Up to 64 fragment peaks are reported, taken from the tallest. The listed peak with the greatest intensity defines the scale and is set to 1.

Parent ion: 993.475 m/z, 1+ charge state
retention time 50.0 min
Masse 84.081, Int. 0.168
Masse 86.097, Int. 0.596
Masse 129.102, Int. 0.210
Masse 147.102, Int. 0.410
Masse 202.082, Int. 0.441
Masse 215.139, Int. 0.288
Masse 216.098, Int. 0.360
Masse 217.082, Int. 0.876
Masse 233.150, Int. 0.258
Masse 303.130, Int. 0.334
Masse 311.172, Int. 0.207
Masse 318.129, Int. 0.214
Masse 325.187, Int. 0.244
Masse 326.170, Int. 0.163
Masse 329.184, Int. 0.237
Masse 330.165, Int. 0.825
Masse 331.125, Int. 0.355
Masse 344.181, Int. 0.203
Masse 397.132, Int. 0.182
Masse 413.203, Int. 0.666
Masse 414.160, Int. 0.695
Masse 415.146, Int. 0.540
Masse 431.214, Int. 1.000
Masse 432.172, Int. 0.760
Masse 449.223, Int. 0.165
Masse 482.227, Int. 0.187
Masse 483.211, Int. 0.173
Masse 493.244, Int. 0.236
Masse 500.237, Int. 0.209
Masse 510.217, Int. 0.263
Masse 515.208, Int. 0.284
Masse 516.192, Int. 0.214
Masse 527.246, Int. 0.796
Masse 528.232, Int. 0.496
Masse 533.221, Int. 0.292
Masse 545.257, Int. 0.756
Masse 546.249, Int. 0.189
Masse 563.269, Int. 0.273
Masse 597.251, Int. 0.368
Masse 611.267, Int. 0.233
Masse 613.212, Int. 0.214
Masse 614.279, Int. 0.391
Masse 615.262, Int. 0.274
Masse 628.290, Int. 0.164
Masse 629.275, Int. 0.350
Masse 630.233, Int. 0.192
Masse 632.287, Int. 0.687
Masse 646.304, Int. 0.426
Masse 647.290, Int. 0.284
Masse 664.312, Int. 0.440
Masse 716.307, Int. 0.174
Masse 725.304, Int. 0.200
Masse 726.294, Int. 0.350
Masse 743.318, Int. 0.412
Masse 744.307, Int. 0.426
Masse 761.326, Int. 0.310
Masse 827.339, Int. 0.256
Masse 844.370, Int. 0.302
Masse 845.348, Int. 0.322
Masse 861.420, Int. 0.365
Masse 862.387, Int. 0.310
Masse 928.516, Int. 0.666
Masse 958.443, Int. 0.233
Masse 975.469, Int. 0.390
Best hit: SEITNSETL 99%
Mods: none
Organism: Homo sapiens
Neutral mass: 992.468 Da
Order taken from the database: S1-E2
Explained peaks:
m/z 86.097: imm(L/I)
m/z 202.082: int NS
m/z 215.139: y2-H2O
m/z 216.098: int TN
m/z 217.082: b2
m/z 233.150: y2
m/z 303.130: int TNS
m/z 311.172: int ITN-H2O
m/z 318.129: int SET
m/z 329.184: int ITN
m/z 330.165: b3
m/z 331.125: int NSE
m/z 344.181: y3-H2O
m/z 413.203: b4-H2O
m/z 431.214: b4
m/z 432.172: int TNSE
m/z 449.223: y4
m/z 527.246: b5-H2O
m/z 528.232: b5-NH3
m/z 545.257: b5
m/z 563.269: y5
m/z 614.279: b6-H2O
m/z 615.262: b6-NH3
m/z 632.287: b6
m/z 646.304: y6-H2O
m/z 647.290: y6-NH3
m/z 664.312: y6
m/z 743.318: b7-H2O
m/z 744.307: b7-NH3
m/z 761.326: b7
m/z 844.370: b8-H2O
m/z 845.348: b8-NH3
m/z 862.387: b8
m/z 975.469: prec-H2O

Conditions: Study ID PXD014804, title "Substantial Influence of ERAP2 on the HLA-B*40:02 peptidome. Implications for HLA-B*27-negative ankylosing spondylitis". Sample species: Homo sapiens. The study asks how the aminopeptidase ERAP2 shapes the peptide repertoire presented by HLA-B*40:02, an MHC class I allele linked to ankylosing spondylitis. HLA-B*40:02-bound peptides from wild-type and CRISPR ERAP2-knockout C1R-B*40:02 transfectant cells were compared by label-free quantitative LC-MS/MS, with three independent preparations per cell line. Recorded for this sample: strain: HMy2.C1R transfected with HLA-B*40:02; material: B lymphoblastoid cells; extract: HLA class I-bound peptides (W6/32 immunoaffinity, acid elution). Note that the peptides were measured with no protease digestion. MS/MS on Q Exactive, fragmentation by HCD.